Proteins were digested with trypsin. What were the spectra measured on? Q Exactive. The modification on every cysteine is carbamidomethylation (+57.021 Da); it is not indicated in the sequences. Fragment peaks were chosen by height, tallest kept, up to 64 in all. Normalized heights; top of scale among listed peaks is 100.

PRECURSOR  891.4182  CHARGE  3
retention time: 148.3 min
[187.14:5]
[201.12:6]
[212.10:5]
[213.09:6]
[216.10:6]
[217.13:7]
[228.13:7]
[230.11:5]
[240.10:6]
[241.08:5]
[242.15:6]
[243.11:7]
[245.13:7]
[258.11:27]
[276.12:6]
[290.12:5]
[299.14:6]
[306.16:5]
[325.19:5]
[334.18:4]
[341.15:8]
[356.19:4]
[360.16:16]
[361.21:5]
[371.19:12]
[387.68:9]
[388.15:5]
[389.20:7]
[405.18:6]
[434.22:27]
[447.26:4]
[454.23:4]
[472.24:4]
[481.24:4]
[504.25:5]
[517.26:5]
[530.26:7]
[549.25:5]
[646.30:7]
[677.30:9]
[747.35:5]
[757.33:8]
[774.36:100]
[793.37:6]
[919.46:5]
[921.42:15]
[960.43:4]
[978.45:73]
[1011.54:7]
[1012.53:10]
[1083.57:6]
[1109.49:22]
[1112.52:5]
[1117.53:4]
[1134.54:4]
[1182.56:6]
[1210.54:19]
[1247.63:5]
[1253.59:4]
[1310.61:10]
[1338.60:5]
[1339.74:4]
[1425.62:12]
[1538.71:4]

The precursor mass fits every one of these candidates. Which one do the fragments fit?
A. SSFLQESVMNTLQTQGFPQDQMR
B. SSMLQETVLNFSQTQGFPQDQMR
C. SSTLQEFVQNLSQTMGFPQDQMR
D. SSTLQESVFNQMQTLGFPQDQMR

Answer: C (SSTLQEFVQNLSQTMGFPQDQMR). Matching the b and y ions to the spectrum gives 8 for A, 8 for B, 20 for C and 12 for D.

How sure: confident
Peaks accounted for: 306.16 is y2; 434.22 is y3; 549.25 is y4; 677.30 is y5; 774.36 is y6; 387.68 is y6++; 921.42 is y7; 978.45 is y8; 1109.49 is y9; 1210.54 is y10; 1338.60 is y11; 1425.62 is y12; 1538.71 is y13; 276.12 is b3; 389.20 is b4; 517.26 is b5; 646.30 is b6; 793.37 is b7; 1134.54 is b10; 1247.63 is b11; 757.33 is y6-NH3; 960.43 is y8-H2O; 258.11 is b3-H2O; 371.19 is b4-H2O; 1117.53 is b10-NH3; 361.21 is a4; 201.12 is int(LS); 212.10 is int(QT-H2O); 216.10 is int(SQ); 217.13 is int(FP-CO); 228.13 is int(VQ); 230.11 is int(QT); 242.15 is int(LQ); 243.11 is int(QN); 245.13 is int(FP); 290.12 is int(TMG); 341.15 is int(PQD); 356.19 is int(QNL); 405.18 is int(QEF); 472.24 is int(TLQE); 504.25 is int(QEFV)